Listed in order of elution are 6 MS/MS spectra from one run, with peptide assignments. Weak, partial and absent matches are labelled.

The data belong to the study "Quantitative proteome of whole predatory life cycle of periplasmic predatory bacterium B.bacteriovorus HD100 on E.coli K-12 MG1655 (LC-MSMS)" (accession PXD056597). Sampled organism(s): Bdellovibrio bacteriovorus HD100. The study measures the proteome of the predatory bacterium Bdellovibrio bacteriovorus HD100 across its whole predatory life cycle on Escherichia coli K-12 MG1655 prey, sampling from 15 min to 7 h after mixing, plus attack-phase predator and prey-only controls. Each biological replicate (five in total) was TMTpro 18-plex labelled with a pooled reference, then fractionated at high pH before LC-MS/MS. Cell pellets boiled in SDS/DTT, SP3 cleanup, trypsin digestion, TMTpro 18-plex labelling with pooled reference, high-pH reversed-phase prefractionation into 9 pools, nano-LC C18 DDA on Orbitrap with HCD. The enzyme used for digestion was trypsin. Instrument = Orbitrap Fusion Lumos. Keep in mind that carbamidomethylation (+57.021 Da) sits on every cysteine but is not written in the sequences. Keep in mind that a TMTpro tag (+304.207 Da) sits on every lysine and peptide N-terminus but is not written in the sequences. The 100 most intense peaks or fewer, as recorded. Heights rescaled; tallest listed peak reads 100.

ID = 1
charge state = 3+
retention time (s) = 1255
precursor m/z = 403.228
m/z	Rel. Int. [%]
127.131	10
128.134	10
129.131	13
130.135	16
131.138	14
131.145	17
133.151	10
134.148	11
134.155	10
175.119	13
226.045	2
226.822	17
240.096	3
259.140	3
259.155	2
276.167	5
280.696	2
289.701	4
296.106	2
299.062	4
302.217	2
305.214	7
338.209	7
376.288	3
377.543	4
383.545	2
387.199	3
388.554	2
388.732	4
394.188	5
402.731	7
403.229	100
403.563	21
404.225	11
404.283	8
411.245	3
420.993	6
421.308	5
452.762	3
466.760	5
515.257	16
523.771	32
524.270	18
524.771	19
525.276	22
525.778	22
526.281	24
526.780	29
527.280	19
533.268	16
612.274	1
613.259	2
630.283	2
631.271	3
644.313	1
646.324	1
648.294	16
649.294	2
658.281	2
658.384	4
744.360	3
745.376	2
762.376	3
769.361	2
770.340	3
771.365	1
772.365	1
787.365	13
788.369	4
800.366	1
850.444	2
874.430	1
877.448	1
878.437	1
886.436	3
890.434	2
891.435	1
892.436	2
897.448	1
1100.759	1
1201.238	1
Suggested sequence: VRDEQTR
Confidence: leaning
Interpreted peaks: reporter at 127.131 | reporter at 128.134 | reporter at 129.131 | reporter at 130.135 | reporter at 131.138 | reporter at 131.145 | reporter at 133.151 | reporter at 134.148 | reporter at 134.155 | y1+ at 175.119 | y2-NH3+ at 259.140 | y2+ at 276.167 | b2++ at 280.696 | intact tag at 305.214 | b3++ at 338.209 | a1+ at 376.288 | y3-NH3+ at 387.199 | y6-NH3++ at 394.188 | p+++ at 403.229 | p+++ M+1 at 403.563 | b5++ at 466.760 | y4-H2O+ at 515.257 | y4+ at 533.268 | y5-H2O+ at 630.283 | y5-NH3+ at 631.271 | y5+ at 648.294 | y5+ M+1 at 649.294 | b3-NH3+ at 658.384 | y6-NH3+ at 787.365 | y6-NH3+ M+1 at 788.369

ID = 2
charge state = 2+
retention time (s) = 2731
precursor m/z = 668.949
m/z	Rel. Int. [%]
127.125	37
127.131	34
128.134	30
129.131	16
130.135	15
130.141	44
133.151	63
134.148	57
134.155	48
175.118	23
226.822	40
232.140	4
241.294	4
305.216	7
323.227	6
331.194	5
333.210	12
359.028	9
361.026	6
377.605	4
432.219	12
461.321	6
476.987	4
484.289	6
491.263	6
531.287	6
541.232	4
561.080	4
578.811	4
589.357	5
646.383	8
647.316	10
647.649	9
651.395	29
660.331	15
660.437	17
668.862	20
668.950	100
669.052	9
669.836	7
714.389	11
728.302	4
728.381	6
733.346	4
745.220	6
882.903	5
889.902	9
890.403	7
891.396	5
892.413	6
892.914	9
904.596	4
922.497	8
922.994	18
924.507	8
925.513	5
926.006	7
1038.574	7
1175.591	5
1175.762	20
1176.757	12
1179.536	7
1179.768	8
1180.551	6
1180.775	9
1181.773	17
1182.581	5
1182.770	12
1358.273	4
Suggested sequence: no confident match

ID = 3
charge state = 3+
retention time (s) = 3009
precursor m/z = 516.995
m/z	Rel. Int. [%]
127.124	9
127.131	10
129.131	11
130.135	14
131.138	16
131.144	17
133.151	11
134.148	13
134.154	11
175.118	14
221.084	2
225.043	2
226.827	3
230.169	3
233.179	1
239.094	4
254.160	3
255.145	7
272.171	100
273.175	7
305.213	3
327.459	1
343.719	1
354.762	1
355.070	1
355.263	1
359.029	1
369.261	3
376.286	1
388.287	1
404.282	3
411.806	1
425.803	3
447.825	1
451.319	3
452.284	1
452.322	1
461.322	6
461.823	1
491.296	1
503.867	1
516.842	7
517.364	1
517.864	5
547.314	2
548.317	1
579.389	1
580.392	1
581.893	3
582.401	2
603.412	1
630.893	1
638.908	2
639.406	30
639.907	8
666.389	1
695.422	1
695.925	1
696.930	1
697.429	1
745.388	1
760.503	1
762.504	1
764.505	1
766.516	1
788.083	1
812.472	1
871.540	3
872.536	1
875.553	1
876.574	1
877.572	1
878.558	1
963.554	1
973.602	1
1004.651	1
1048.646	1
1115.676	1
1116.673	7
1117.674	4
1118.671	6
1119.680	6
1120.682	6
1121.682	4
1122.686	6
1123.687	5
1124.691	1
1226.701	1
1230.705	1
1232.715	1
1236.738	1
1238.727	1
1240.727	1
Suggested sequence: KIALQDPR
Confidence: fairly confident
Interpreted peaks: reporter at 127.124 | reporter at 127.131 | reporter at 129.131 | reporter at 130.135 | reporter at 131.138 | reporter at 131.144 | reporter at 133.151 | reporter at 134.148 | reporter at 134.154 | y1+ at 175.118 | y2-H2O+ at 254.160 | y2-NH3+ at 255.145 | y2+ at 272.171 | y2+ M+1 at 273.175 | intact tag at 305.213 | b1++ at 369.261 | b2++ at 425.803 | b3++ at 461.322 | b3++ M+1 at 461.823 | b5++ at 581.893 | b6-NH3++ at 630.893 | b6++ at 639.406 | b6++ M+1 at 639.907

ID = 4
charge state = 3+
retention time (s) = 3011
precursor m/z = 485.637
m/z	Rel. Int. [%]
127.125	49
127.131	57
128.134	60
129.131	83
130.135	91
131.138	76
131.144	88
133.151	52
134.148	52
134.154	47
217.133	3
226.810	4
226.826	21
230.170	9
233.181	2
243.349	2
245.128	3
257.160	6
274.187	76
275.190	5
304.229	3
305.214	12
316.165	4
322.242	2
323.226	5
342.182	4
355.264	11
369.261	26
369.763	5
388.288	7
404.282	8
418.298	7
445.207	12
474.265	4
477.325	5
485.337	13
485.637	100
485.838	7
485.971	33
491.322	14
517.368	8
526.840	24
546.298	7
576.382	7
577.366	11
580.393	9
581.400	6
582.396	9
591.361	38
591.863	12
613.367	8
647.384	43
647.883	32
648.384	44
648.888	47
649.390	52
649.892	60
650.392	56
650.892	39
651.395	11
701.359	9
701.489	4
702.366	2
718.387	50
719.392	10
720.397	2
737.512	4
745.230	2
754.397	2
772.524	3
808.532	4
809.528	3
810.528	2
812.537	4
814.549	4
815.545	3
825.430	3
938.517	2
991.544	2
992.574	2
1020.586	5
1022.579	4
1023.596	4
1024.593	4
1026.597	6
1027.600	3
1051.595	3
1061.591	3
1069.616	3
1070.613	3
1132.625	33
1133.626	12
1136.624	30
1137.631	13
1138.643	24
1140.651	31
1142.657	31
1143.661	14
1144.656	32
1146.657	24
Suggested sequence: no confident match
Seems to contain ions of: VIIAAHGNSLR, charge 3, m/z 485.63; its peaks: b2+ at 517.368 | y5+ at 546.298 | b4+ at 701.489 | y7+ at 754.397 | b5+ at 772.524 | y8+ at 825.430 | y9+ at 938.517 | y10+ at 1051.595

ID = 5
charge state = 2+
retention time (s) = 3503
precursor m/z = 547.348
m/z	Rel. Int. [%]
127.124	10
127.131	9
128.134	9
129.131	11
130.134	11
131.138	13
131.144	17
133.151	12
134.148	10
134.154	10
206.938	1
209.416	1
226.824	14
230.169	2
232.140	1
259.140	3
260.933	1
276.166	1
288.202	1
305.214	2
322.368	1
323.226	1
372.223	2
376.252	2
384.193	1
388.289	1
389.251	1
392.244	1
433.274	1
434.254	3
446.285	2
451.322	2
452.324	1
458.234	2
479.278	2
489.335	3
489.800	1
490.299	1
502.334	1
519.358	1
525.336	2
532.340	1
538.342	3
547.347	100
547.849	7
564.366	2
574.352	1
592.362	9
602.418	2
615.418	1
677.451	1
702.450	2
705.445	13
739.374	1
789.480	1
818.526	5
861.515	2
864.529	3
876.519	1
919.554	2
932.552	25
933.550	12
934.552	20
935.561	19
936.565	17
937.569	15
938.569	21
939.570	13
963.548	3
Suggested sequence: SSLLLTR
Confidence: leaning
Interpreted peaks: reporter at 127.124 | reporter at 127.131 | reporter at 128.134 | reporter at 129.131 | reporter at 130.134 | reporter at 131.138 | reporter at 131.144 | reporter at 133.151 | reporter at 134.148 | reporter at 134.154 | y2-NH3+ at 259.140 | y2+ at 276.166 | intact tag at 305.214 | y3-NH3+ at 372.223 | y3+ at 389.251 | b1+ at 392.244 | b2+ at 479.278 | y4+ at 502.334 | p-H2O++ at 538.342 | p++ at 547.347 | p++ M+1 at 547.849 | a3+ at 564.366 | b3-H2O+ at 574.352 | b3+ at 592.362 | y5+ at 615.418 | a4+ at 677.451 | y6+ at 702.450 | b4+ at 705.445 | b5+ at 818.526

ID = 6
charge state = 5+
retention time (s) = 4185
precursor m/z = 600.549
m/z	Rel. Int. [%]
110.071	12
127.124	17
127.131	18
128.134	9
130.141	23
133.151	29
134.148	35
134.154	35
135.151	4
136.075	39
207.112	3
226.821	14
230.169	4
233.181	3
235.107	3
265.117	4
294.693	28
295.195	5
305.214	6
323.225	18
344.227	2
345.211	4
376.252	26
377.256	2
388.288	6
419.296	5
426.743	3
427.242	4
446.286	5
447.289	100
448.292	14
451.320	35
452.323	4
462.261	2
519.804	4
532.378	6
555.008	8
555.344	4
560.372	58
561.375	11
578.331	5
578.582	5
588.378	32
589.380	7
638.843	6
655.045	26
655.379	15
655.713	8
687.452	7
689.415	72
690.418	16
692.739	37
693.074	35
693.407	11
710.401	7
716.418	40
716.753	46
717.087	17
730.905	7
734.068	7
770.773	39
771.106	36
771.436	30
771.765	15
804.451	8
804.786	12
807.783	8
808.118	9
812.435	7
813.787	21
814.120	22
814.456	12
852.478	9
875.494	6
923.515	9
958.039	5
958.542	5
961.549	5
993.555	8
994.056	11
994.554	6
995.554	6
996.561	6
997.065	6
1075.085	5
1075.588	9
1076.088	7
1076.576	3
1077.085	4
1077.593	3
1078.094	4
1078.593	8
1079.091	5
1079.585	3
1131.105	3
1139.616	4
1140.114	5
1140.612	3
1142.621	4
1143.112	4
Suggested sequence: no peptide assigned